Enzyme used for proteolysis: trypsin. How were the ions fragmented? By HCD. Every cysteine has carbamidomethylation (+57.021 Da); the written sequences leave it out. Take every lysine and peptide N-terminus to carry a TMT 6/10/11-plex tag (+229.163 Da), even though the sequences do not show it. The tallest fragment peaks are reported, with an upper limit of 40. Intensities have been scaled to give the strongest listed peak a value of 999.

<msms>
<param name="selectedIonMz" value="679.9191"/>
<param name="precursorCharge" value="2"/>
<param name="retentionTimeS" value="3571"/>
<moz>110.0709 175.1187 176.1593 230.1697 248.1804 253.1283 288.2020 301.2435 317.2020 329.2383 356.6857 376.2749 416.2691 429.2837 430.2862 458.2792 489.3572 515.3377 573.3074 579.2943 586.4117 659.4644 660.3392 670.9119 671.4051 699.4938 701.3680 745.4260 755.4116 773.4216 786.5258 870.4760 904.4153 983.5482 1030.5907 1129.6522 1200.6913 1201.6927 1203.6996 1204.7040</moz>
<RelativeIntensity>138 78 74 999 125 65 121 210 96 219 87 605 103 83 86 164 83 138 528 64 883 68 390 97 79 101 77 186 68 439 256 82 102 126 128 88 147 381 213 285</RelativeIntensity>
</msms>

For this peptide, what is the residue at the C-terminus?
Lysine (K).

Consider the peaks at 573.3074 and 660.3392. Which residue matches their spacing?
The interval measures 87.0318 and matches serine (S), residue mass 87.0320.

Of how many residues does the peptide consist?
Length: 8 residues.

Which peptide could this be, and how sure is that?
VEDSLPIK
Posterior probability: 99%
Close rivals: none

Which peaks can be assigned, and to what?
tag ion 230.17 | y3 586.41 | y1 376.27 | b3 573.31 | b5 773.42 | b4 660.34 | y5 786.53 | b1 329.24 | a1 301.24 | a5 745.43 | b2 458.28 | y7 1030.59 | b7 983.55 | y4 699.49 | precursor-H2O^2 670.91 | a2 430.29 | y2 489.36 | b6 870.48 | precursor-NH3^2 671.41 | b5-H2O 755.41

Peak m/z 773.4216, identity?
The signal at m/z 773.4216 is annotated b5: the first 5 residues (VEDSL), charge 1+.